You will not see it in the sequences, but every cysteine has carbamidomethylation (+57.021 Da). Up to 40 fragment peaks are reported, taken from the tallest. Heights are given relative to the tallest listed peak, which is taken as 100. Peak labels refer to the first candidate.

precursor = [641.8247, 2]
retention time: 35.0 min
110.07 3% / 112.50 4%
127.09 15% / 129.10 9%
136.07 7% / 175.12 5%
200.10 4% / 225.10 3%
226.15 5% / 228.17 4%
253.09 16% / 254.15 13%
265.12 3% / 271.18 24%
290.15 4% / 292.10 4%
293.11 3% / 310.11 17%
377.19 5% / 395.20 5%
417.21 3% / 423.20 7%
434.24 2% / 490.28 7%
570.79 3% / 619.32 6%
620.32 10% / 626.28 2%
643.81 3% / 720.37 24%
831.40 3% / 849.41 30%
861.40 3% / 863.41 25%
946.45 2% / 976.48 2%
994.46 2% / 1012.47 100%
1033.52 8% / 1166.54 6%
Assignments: 175.12 y1; 377.19 y3; 490.28 y4; 619.32 y5; 720.37 y6; 849.41 y7; 1012.47 y8; 271.18 b2; 434.24 b3; 831.40 y7-H2O; 994.46 y8-H2O; 1166.54 y9-NH3; 254.15 b2-NH3; 417.21 b3-NH3; 265.12 internal YE-CO; 293.11 internal YE; 136.07 Y immonium
Potential peptides:
1) VK[+43.0058]YETELAMR [0.85]
Modified residues: carbamylation on K2
Elemental formula: C55H91N15O18S
Theoretical neutral mass: 1281.6387 Da
Precursor error: -3.0 ppm
Share of listed intensity explained: 61%
Cleavages seen: 7 of 9
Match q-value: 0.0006
Organism: Homo sapiens
Neutral mass: 1281.635 Da
Stretches of unproven order: V1-K2, A8-M9

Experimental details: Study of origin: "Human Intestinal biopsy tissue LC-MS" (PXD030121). Derived from Homo sapiens. Experimental condition: material: colon biopsy tissue; clinical group: severe ulcerative colitis; treatment: none (no infliximab history). Protease used: trypsin. MS/MS on Orbitrap Exploris 480, fragmentation by HCD.